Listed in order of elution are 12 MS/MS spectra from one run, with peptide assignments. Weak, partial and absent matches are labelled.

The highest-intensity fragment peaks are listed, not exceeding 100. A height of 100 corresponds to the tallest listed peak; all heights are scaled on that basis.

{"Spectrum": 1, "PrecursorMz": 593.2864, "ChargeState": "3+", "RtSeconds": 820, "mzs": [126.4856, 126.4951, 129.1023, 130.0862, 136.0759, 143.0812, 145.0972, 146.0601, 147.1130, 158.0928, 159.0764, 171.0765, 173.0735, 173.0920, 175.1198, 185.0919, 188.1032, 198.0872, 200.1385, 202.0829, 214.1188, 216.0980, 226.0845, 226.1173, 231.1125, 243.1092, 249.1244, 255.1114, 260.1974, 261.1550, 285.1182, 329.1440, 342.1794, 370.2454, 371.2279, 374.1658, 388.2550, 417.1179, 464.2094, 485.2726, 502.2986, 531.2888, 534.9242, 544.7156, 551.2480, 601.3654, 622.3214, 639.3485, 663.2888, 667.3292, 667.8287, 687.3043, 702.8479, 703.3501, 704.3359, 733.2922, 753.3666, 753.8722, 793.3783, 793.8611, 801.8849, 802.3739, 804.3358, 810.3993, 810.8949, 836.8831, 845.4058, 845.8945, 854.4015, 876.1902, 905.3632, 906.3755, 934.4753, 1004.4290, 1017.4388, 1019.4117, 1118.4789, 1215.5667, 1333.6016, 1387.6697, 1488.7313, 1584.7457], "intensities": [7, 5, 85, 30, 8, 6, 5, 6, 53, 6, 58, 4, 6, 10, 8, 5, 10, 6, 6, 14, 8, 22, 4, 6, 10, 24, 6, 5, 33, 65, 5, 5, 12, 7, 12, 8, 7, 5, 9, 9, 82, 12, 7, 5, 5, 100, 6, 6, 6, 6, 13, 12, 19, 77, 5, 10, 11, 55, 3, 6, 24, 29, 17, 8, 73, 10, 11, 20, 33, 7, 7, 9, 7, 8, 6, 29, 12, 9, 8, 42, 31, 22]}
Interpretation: unassigned
Precursor neutral mass: 1776.837 Da

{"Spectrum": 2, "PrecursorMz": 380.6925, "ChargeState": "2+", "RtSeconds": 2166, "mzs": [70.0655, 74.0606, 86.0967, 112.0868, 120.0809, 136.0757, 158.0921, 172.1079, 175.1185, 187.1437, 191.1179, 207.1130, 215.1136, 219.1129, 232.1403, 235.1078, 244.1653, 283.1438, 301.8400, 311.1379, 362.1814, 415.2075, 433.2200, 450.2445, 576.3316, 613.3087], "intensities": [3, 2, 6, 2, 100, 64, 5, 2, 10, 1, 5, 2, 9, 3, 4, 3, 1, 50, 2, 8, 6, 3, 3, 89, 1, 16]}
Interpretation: not identified
Precursor neutral mass: 759.370 Da

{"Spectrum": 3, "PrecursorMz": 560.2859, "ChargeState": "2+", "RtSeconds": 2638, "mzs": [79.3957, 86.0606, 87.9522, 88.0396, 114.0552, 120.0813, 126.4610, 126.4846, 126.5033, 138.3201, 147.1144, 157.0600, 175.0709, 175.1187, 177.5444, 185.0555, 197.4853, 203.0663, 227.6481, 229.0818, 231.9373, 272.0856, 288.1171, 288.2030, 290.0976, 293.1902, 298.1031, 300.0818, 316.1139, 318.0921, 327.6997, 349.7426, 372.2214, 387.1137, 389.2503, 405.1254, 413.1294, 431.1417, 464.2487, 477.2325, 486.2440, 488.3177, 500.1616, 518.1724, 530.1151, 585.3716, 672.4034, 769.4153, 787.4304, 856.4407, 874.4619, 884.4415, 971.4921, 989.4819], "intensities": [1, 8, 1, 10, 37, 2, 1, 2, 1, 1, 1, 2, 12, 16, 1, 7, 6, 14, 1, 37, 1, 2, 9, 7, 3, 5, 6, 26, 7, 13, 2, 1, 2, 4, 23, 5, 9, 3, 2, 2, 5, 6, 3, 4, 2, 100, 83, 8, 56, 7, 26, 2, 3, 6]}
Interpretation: none found
Precursor neutral mass: 1118.557 Da

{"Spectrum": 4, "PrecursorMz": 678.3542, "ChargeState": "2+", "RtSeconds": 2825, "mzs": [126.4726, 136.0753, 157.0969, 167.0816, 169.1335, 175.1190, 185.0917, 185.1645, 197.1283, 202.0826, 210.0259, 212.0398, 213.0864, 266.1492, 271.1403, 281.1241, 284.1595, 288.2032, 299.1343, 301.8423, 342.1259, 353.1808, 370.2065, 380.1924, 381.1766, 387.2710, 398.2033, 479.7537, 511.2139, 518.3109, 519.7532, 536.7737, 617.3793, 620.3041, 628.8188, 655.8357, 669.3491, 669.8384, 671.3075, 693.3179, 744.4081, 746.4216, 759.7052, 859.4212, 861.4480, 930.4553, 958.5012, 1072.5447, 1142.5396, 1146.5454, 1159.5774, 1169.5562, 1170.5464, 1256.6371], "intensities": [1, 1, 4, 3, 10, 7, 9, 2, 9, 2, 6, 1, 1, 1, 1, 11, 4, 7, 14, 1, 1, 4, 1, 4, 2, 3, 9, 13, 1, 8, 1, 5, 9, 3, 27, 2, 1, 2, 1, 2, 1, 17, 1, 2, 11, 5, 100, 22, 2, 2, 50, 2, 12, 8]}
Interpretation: no peptide assigned
Precursor neutral mass: 1354.694 Da

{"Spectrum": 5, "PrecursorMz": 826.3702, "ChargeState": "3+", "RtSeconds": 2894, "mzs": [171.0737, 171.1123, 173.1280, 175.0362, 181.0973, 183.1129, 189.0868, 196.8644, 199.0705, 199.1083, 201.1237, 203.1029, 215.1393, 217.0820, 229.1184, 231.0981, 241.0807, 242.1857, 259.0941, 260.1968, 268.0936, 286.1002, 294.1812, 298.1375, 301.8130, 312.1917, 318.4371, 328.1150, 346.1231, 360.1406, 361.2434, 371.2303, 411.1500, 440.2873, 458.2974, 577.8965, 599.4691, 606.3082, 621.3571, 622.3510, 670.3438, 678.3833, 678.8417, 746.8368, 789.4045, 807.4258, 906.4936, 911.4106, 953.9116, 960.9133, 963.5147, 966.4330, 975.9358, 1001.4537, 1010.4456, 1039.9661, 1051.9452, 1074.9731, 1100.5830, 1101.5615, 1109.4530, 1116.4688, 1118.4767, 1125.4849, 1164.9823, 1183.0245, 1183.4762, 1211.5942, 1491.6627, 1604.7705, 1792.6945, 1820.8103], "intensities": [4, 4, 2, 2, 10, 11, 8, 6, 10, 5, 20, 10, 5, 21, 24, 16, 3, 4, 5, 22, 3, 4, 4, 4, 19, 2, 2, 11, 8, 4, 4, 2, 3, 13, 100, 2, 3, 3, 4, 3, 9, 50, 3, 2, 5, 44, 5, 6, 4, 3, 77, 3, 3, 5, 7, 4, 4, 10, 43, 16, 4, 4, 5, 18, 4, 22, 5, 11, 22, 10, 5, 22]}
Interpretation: none found
Precursor neutral mass: 2476.089 Da

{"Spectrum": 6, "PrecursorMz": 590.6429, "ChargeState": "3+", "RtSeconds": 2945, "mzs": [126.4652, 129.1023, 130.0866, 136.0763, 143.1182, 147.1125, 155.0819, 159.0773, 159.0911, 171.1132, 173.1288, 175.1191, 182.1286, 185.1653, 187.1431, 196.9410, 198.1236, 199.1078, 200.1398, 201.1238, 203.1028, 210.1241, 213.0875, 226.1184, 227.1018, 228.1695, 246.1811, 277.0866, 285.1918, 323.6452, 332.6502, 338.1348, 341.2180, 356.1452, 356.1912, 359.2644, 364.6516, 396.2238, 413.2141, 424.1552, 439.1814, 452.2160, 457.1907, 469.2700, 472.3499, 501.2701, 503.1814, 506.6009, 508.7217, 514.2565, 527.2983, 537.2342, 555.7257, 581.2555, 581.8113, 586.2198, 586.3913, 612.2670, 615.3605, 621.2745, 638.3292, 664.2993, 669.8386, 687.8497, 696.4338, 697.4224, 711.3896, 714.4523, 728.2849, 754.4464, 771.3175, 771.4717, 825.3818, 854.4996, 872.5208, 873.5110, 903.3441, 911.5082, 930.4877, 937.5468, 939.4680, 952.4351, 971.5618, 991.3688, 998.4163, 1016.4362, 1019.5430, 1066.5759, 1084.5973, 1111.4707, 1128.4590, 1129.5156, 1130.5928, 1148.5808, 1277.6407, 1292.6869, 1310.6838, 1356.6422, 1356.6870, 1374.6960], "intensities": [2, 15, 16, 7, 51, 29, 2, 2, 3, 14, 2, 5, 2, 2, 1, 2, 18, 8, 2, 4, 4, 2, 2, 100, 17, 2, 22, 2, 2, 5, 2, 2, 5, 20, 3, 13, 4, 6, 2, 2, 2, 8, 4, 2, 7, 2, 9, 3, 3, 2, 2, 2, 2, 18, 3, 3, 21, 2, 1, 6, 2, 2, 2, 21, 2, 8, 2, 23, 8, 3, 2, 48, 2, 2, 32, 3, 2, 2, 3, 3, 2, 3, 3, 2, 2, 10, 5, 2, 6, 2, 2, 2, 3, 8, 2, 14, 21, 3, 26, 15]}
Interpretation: no peptide assigned
Precursor neutral mass: 1768.907 Da

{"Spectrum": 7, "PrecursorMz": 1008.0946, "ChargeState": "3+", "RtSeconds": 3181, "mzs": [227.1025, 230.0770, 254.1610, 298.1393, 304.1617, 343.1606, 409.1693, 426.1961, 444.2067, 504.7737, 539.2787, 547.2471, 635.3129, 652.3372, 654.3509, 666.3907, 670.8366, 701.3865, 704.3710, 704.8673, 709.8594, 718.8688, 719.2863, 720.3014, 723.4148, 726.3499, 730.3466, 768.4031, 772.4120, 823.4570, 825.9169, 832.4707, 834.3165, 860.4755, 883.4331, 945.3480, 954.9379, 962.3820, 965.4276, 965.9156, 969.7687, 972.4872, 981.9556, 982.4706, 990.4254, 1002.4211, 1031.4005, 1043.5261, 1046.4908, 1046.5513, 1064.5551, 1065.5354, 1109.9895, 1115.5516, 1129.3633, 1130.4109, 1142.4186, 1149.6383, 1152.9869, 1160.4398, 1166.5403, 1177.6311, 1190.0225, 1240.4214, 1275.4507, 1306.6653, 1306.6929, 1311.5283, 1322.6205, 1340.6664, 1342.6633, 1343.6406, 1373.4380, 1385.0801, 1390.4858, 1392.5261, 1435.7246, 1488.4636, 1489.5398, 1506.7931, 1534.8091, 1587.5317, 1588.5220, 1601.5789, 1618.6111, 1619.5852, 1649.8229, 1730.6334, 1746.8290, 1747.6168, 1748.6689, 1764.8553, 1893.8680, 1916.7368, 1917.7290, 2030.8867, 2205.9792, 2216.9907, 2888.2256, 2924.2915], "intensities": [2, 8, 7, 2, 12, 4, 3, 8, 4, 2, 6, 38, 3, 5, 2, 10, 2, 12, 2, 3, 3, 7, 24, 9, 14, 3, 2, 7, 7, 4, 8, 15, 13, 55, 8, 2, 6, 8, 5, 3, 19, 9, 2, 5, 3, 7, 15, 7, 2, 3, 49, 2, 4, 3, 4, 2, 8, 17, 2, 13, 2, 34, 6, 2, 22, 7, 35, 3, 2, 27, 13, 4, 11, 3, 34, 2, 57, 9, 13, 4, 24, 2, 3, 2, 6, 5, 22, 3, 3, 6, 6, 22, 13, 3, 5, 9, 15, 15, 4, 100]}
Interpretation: no peptide assigned
Precursor neutral mass: 3021.262 Da

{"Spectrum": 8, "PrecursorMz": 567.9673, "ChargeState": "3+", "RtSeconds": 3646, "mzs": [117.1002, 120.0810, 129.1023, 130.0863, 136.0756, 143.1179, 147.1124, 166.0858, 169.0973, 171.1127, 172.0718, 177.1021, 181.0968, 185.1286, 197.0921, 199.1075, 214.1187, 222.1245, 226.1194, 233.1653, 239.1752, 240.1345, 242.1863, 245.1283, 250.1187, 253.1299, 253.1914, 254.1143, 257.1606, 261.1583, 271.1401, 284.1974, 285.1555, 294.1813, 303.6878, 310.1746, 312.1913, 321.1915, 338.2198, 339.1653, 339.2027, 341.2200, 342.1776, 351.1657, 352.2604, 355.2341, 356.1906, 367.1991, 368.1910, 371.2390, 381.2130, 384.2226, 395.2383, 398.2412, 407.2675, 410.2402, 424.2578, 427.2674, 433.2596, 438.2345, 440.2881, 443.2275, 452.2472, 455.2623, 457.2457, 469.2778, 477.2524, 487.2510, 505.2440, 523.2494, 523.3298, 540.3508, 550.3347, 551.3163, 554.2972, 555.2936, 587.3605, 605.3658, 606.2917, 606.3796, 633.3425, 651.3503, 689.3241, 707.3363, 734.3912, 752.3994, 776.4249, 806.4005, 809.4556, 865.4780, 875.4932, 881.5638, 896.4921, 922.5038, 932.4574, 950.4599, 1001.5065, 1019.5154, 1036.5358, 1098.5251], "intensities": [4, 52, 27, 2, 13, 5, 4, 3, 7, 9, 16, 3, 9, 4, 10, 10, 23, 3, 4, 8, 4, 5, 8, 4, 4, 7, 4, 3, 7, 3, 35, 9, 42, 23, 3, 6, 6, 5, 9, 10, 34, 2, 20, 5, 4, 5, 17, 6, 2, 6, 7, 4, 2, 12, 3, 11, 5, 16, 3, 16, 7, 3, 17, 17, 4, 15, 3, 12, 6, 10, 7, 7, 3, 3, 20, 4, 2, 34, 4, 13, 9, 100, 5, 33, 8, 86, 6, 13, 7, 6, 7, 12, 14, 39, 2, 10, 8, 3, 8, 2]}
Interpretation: unknown
Precursor neutral mass: 1700.880 Da

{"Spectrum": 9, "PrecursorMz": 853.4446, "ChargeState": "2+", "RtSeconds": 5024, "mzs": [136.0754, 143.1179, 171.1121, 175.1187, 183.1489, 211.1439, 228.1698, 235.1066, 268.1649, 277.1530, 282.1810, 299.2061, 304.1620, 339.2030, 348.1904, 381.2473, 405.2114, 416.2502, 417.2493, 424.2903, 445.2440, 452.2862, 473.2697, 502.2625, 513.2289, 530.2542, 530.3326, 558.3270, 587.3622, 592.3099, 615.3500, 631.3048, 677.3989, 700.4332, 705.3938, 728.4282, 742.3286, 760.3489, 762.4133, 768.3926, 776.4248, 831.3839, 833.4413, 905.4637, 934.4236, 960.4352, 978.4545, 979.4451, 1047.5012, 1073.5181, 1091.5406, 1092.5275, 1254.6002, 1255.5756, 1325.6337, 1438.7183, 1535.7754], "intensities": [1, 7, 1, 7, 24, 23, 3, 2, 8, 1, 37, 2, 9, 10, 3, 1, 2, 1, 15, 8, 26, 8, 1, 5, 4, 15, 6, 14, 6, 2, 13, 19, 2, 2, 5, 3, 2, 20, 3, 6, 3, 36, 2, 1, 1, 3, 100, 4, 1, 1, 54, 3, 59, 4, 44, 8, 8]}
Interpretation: no confident match
Precursor neutral mass: 1704.875 Da

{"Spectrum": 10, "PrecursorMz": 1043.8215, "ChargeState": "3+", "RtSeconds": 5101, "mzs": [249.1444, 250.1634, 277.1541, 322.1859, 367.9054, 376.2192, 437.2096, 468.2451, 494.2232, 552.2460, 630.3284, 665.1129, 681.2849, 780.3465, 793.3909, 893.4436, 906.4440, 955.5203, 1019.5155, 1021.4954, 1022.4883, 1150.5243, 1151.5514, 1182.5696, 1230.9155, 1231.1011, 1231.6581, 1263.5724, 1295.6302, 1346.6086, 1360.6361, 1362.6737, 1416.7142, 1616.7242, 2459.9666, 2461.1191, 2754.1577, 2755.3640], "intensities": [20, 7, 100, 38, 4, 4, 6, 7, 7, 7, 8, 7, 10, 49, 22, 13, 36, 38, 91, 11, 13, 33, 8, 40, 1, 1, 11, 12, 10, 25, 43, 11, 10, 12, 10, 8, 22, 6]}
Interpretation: not identified
Precursor neutral mass: 3128.443 Da

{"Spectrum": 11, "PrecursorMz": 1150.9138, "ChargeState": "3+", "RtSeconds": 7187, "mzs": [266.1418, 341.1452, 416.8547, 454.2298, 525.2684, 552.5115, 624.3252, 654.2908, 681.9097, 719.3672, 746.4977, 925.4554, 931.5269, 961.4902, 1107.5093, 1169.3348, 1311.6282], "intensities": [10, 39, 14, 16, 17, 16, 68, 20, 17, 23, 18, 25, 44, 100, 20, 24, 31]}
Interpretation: none found
Precursor neutral mass: 3449.720 Da

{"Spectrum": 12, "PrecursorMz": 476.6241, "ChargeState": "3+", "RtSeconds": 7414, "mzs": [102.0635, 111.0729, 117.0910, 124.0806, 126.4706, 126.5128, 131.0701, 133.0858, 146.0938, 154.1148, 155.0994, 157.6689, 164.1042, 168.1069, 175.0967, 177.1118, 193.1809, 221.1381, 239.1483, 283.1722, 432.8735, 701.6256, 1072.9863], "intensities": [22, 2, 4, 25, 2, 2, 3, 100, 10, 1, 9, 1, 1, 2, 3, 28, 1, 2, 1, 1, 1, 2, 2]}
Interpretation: no confident match
Precursor neutral mass: 1426.850 Da

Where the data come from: The analysed material came from Sordaria macrospora. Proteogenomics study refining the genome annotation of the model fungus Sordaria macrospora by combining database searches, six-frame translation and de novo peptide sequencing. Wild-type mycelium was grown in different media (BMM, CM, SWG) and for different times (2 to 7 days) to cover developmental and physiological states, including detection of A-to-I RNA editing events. Conditions of this sample: strain: R19027 (wild type); genotype: wild type; genome: PRJNA391581; material: mycelium; time: 7 days; medium: BMM liquid medium; method: trypsin digestion, pH 8. Digestion was done with trypsin.